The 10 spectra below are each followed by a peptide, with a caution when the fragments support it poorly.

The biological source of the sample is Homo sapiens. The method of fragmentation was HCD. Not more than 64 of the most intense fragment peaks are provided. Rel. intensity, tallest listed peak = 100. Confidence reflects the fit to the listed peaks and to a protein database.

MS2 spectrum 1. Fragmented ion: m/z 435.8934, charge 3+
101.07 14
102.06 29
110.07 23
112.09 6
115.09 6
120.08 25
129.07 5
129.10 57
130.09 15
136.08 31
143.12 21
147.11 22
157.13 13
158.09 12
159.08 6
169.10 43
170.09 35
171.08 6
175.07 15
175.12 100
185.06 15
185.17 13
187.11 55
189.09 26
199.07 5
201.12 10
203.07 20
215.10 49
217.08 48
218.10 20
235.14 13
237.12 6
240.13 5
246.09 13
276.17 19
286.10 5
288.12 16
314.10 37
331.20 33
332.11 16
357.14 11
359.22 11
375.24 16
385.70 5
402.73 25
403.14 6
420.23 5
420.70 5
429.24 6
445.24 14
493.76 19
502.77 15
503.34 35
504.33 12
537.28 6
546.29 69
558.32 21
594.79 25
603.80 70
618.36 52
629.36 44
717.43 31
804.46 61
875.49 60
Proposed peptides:
1) VDSEASVDKVTR, 99%
Modified residues: none; Monoisotopic mass: 1304.6572 Da; Residues the ladder does not order: D8-K9
Annotated peaks:
Imm-E: 102.06
Imm-R-NH3: 112.09
y1-NH3: 158.09
internal-AS: 159.08
internal-DS-CO: 175.07
y1: 175.12
internal-DS-H2O: 185.06
a2: 187.11
internal-SE-CO: 189.09
internal-SE-H2O: 199.07
internal-VT: 201.12
internal-DS: 203.07
b2: 215.10
internal-SE: 217.08
y2: 276.17
internal-SEA: 288.12
internal-DSE-H2O: 314.10
internal-DSE: 332.11
y6++: 359.22
y3: 375.24
y7++: 402.73
internal-DSEA: 403.14
y8-H2O++: 429.24
y9-H2O++: 493.76
y9++: 502.77
y10-H2O++: 537.28
y10++: 546.29
y11-H2O++: 594.79
y11++: 603.80
y5: 618.36
y6: 717.43
y7: 804.46
y8: 875.49

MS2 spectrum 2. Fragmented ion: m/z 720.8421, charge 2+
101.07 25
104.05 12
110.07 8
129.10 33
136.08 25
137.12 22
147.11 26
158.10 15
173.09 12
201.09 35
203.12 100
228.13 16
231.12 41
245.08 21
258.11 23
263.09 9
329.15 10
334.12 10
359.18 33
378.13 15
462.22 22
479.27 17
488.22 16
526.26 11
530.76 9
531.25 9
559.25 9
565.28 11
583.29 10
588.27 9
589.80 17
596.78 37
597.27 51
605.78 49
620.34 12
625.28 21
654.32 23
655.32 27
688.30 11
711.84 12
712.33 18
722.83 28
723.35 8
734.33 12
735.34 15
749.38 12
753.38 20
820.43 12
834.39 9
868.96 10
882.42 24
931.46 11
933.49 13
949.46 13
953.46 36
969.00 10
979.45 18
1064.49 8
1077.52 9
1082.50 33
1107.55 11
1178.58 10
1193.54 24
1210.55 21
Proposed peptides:
1) MVQEAEKYKAED, 99%
Modified residues: none; Monoisotopic mass: 1439.6602 Da; Residues the ladder does not order: none
Annotated peaks:
Imm-Q: 101.07
Imm-M: 104.05
Imm-Y: 136.08
internal-EA-CO: 173.09
internal-EA: 201.09
a2: 203.12
internal-VQ: 228.13
b2: 231.12
y2-H2O: 245.08
internal-QE: 258.11
y2: 263.09
internal-QEA: 329.15
y3: 334.12
b3: 359.18
y4: 462.22
b4: 488.22
b5: 559.25
b10++: 589.80
y10-H2O++: 596.78
y10-NH3++: 597.27
y10++: 605.78
y5: 625.28
b11++: 654.32
y11++: 655.32
b6: 688.30
p-H2O++: 711.84
p-NH3++: 712.33
y6: 753.38
y7: 882.42
y8: 953.46
b8: 979.45
y9-H2O: 1064.49
y9: 1082.50
b9: 1107.55
b10: 1178.58
y10-NH3: 1193.54
y10: 1210.55

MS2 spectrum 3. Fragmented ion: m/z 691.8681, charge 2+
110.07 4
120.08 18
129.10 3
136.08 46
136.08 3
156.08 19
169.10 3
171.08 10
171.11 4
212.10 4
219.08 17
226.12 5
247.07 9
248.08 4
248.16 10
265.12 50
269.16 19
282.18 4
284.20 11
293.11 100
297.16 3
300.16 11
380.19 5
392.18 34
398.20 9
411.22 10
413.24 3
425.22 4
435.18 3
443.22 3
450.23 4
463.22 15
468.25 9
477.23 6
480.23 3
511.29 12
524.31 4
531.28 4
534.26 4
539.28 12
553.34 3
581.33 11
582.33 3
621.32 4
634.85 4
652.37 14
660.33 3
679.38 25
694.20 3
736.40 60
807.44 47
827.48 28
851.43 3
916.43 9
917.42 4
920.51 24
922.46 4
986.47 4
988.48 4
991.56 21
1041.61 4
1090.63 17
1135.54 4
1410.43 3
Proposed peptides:
1) YEVALAGPALELH, 99%
Modified residues: none; Monoisotopic mass: 1381.7242 Da; Residues the ladder does not order: Y1-E2
Annotated peaks:
Imm-H: 110.07
Imm-Y: 136.08
y1: 156.08
internal-PA: 169.10
internal-VA: 171.11
internal-AGP: 226.12
a2: 265.12
y2: 269.16
internal-PAL: 282.18
internal-VAL: 284.20
b2: 293.11
internal-AGPA: 297.16
internal-EVA: 300.16
y3-H2O: 380.19
b3: 392.18
y3: 398.20
internal-PALE: 411.22
internal-EVAL: 413.24
b4: 463.22
y4: 511.29
internal-PALEL: 524.31
y5: 582.33
y6: 679.38
y7: 736.40
y8: 807.44
y9: 920.51
y10: 991.56
y11: 1090.63

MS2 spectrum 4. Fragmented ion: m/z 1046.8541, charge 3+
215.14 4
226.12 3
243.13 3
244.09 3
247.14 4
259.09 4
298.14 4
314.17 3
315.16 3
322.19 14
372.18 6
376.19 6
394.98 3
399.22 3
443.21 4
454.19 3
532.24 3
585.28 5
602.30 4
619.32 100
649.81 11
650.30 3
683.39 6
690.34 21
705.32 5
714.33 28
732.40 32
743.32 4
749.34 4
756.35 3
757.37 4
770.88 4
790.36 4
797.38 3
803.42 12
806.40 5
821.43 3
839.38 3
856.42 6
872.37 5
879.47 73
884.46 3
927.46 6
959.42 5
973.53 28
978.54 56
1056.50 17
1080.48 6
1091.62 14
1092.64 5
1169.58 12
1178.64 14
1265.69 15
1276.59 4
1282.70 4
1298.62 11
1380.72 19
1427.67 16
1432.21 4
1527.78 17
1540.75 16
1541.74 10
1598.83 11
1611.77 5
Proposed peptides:
1) AIGN[Deamidated]KGADQAELEEIAFDSSLVFIPAEFR, 60%
2) AIGNKGADQ[Deamidated]AELEEIAFDSSLVFIPAEFR, 40%
Same sequence; the site is what is uncertain.
Annotated peaks, assuming the first:
internal-EL-CO: 215.14
y3++: 226.12
internal-EL: 243.13
internal-DQ: 244.09
internal-VF: 247.14
internal-EE: 259.09
internal-PAE: 298.14
internal-AEL: 314.17
y2: 322.19
internal-ELE: 372.18
internal-AELE: 443.21
b12++: 585.28
y5-NH3: 602.30
y5: 619.32
b13++: 649.81
b14-H2O++: 705.32
b14++: 714.33
y6: 732.40
b15++: 770.88
b16-H2O++: 797.38
b16++: 806.40
b9-NH3: 839.38
b9: 856.42
y7: 879.47
b10: 927.46
y8: 978.54
b11: 1056.50
y9: 1091.62
b12: 1169.58
y10: 1178.64
y11: 1265.69
b13: 1298.62
y12: 1380.72
b14: 1427.67
y13: 1527.78
b15: 1540.75
y14: 1598.83
b16: 1611.77

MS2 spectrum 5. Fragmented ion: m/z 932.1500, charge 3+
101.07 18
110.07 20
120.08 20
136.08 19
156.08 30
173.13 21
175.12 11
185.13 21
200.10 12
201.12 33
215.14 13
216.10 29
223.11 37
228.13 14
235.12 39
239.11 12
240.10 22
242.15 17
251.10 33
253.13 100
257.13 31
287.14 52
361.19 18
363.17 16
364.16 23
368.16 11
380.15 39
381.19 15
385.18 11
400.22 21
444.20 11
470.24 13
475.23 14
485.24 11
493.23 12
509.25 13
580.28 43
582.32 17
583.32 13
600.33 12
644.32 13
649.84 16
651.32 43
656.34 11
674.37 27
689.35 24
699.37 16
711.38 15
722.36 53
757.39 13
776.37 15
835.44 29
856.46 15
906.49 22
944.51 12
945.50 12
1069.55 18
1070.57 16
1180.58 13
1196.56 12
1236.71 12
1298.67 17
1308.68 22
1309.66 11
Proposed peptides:
1) TNALTVQQLTAAQQQQYALAAAQQPH isolated at M+1, 90%
Modified residues: none; Monoisotopic mass: 2792.4206 Da; Residues the ladder does not order: T1-N2, T5-V6, L9-T10, A11-Q16
Annotated peaks:
Imm-Q: 101.07
Imm-H: 110.07
Imm-Y: 136.08
y1: 156.08
internal-TV-CO: 173.13
internal-AL: 185.13
internal-AQ: 200.10
internal-TV: 201.12
internal-LT: 215.14
b2: 216.10
internal-VQ: 228.13
y2-H2O: 235.12
internal-QL: 242.15
y2: 253.13
internal-QQ: 257.13
b3: 287.14
y3-NH3: 364.16
y3: 381.19
internal-QQQ: 385.18
b4: 400.22
y4: 509.25
y5: 580.28
b6-H2O: 582.32
b6: 600.33
y6: 651.32
y7: 722.36
y8: 835.44
b8: 856.46
y9: 906.49
y10: 1069.55
b10: 1070.57
y11-NH3: 1180.58

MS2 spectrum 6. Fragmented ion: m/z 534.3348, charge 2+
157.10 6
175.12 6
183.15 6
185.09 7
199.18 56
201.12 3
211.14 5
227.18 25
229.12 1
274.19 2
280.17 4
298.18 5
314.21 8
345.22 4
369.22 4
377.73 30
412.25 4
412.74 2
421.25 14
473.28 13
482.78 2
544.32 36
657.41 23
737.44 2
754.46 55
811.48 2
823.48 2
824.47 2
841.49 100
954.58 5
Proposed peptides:
1) LISPLAQAVR, 99%
Modified residues: none; Monoisotopic mass: 1066.6499 Da; Residues the ladder does not order: none
Annotated peaks:
internal-SP-CO: 157.10
y1: 175.12
internal-PL-CO: 183.15
internal-SP: 185.09
a2: 199.18
internal-IS: 201.12
internal-PL: 211.14
b2: 227.18
y2: 274.19
internal-ISP-H2O: 280.17
internal-ISP: 298.18
b3: 314.21
y3: 345.22
internal-SPLA: 369.22
y7++: 377.73
y8-H2O++: 412.25
y8++: 421.25
y4: 473.28
y5: 544.32
y6: 657.41
y7-NH3: 737.44
y7: 754.46
y8-H2O: 823.48
y8-NH3: 824.47
y8: 841.49
y9: 954.58

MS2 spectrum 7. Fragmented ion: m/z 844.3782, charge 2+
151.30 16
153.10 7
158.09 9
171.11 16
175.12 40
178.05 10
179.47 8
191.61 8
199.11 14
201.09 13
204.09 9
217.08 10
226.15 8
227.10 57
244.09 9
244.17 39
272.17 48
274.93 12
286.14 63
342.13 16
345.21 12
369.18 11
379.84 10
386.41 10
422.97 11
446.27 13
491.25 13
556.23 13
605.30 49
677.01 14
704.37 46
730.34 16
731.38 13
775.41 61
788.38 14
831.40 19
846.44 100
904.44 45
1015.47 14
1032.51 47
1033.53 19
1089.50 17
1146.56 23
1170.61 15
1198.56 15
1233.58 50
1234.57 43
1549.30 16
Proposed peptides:
1) [Acetyl]-ADPESNQEAVNSSAAR, 99%
Modified residues: acetylation on the N-terminus; Monoisotopic mass: 1686.7445 Da; Residues the ladder does not order: A1-D2, P3-E4, N11-A15
Annotated peaks:
y1-NH3: 158.09
y1: 175.12
a2: 201.09
internal-DPE: 342.13
y6: 605.30
y7: 704.37
y14++: 730.34
y8: 775.41
y9: 904.44
y10-NH3: 1015.47
y10: 1032.51
y11: 1146.56
y12: 1233.58

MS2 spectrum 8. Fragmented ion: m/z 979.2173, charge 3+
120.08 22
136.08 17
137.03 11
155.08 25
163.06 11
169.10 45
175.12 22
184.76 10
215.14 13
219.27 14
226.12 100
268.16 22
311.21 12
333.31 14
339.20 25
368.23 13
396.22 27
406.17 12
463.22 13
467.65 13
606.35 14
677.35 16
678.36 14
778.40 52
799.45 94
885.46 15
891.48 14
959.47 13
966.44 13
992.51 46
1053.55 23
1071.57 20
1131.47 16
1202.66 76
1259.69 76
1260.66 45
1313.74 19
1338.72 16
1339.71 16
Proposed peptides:
1) IGFPQATGLSVPAVPGALGPLTITSSAVTGR, 90%
Modified residues: none; Monoisotopic mass: 2934.6179 Da; Residues the ladder does not order: I1-L9, S10-V11, P12-V14, P15-L18, P20-L21, S25-G30
Annotated peaks:
Imm-F: 120.08
internal-PG: 155.08
internal-PA: 169.10
y1: 175.12
internal-LT: 215.14
internal-VPA: 268.16
internal-PGALG: 396.22
y7: 677.35
y14-NH3++: 678.36
y8: 778.40
y17++: 799.45
b9: 885.46
y9: 891.48
y10: 992.51
b11-H2O: 1053.55
b11: 1071.57
y12: 1202.66
y13: 1259.69
b14: 1338.72

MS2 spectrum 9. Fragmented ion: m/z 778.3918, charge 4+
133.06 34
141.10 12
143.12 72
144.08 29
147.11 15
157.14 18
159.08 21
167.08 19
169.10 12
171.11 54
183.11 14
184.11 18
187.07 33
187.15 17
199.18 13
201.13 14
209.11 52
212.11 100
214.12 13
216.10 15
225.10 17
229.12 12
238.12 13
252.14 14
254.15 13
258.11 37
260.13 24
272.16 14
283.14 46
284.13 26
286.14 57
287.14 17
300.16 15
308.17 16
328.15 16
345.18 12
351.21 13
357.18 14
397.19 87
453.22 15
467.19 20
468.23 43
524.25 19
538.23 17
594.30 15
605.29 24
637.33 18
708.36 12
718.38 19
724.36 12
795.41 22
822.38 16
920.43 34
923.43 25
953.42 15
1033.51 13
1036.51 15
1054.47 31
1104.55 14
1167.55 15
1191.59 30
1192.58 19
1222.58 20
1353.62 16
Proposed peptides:
1) VADALTN[Deamidated]AVAHVDDMPNALSALSDLHAHKL, 30%
2) VADALTNAVAHVDDMPN[Deamidated]ALSALSDLHAHKL, 20%
3) VADALTNAVAHVDDMPNALSALSDLHAHKL isolated at M+1, 10%
4) other, 40%
Annotated peaks, assuming the first:
a2: 143.12
b2: 171.11
b3: 286.14
y6-NH3++: 351.21
b4: 357.18
b11-NH3++: 524.25

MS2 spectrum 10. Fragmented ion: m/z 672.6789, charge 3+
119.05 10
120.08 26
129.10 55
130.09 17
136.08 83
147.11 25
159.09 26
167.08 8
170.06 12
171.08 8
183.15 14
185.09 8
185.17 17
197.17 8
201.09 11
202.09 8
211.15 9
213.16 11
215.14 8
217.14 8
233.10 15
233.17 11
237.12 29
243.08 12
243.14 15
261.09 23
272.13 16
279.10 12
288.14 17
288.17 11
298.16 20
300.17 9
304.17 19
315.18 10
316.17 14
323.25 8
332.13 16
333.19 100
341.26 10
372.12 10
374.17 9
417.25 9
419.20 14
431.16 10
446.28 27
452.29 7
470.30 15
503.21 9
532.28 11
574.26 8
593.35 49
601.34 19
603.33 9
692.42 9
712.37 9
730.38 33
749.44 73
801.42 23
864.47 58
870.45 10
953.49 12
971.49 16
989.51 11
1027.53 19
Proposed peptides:
1) KVLEMEASTYDGVFIWK, 99%
Modified residues: none; Monoisotopic mass: 2015.0074 Da; Residues the ladder does not order: K1-L3, S8-T9
Annotated peaks:
Imm-F: 120.08
y1-H2O: 129.10
y1-NH3: 130.09
Imm-Y: 136.08
y1: 147.11
Imm-W: 159.09
internal-VL-CO: 185.17
internal-EA: 201.09
b2-NH3: 211.15
internal-VL: 213.16
internal-LE-CO: 215.14
internal-EM-CO: 233.10
internal-EM-H2O: 243.08
internal-LE: 243.14
internal-EM: 261.09
internal-DGV: 272.13
internal-YD: 279.10
internal-IW: 300.17
internal-GVF: 304.17
y2-H2O: 315.18
y2-NH3: 316.17
b3-H2O: 323.25
internal-MEA: 332.13
y2: 333.19
b3: 341.26
internal-LEM: 374.17
internal-GVFI: 417.25
internal-DGVF: 419.20
y3: 446.28
b4-H2O: 452.29
b4: 470.30
y4: 593.35
b5: 601.34
y5: 692.42
b6-H2O: 712.37
b6: 730.38
y6: 749.44
b7: 801.42
y7: 864.47
b8-H2O: 870.45
b9-H2O: 971.49
b9: 989.51
y8: 1027.53